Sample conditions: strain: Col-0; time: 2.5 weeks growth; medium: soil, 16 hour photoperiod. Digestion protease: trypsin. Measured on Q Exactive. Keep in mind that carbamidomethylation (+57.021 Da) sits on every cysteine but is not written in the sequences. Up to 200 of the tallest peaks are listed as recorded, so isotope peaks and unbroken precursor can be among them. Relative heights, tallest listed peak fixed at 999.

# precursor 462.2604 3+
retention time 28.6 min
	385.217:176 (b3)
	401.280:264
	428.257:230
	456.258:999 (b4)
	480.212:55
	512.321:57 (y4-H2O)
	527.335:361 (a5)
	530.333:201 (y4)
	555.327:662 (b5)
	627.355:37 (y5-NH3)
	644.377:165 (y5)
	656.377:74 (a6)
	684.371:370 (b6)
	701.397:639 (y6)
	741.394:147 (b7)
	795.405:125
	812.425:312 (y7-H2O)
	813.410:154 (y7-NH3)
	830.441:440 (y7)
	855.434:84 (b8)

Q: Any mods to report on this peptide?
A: No, there is none to report.

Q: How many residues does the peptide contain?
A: 12 residues in total.

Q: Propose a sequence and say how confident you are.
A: RDLAVEGNEIIR, 99%